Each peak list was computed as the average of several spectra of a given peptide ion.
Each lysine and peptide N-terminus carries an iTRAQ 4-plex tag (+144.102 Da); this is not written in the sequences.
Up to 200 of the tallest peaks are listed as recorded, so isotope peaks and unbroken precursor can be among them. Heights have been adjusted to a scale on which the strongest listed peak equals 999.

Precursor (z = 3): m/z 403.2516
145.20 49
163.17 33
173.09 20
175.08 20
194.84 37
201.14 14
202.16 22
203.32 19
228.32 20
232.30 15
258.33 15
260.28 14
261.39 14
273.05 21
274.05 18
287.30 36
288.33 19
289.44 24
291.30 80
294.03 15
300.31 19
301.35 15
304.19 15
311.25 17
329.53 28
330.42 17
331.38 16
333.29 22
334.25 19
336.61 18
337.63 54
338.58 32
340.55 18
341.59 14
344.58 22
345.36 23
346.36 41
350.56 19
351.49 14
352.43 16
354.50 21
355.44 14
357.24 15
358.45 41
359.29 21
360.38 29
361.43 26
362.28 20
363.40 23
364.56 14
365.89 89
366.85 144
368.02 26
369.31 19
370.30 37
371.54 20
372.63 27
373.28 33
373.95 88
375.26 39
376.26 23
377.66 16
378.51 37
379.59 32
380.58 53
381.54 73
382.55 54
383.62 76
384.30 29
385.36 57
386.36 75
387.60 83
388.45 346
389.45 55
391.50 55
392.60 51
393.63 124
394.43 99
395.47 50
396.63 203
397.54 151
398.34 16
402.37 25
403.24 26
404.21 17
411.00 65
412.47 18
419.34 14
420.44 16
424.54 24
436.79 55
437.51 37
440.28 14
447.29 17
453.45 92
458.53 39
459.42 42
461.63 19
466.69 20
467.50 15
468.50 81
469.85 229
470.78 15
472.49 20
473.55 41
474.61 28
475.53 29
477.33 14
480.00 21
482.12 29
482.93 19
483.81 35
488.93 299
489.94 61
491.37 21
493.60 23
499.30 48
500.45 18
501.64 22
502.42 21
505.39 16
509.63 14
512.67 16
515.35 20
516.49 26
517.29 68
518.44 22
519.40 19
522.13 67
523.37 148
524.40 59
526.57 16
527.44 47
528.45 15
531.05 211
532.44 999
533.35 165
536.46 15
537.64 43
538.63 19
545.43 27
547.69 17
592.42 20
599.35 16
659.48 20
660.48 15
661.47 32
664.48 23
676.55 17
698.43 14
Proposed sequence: SATLFRPK (confidence 95%)
Modifications: only the fixed ones
Explained intensity: 14%
Species: Arabidopsis thaliana
Fragment assignments: 291.30 -> y(1) +K; 388.45 -> y(2) +P; 453.45 -> y(6)^2; 488.93 -> y(7)^2 +A; 517.29 -> b(4); 664.48 -> b(5) +F; 389.45 -> y(2) M+1; 518.44 -> b(4) M+1

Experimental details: Biological source: Arabidopsis thaliana. The experiment used CID for fragmentation. Fragment m/z values are accurate only to about 0.5.